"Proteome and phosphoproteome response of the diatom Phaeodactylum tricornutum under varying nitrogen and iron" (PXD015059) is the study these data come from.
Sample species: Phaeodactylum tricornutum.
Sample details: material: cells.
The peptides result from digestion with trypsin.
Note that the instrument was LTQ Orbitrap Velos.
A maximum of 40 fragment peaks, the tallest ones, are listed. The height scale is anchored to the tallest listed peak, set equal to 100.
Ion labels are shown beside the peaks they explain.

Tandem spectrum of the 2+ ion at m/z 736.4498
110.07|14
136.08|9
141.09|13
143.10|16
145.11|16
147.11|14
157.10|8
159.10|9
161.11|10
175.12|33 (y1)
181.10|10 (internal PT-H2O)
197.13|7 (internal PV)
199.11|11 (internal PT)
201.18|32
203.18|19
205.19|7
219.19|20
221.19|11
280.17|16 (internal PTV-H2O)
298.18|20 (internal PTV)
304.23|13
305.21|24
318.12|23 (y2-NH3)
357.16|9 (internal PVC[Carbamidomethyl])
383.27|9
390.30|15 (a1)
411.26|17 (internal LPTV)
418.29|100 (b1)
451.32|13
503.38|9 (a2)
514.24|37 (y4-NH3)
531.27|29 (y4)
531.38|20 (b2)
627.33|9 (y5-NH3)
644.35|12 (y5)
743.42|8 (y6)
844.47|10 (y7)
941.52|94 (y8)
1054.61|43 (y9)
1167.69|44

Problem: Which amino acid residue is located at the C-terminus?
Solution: R = arginine.

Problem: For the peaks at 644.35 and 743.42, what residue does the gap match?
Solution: The residue mass of valine (V) is 99.07, which matches the gap of 99.07.

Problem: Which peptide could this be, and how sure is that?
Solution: [iTRAQ8plex]-LLPTVLPVC[Carbamidomethyl]R (confidence 99%)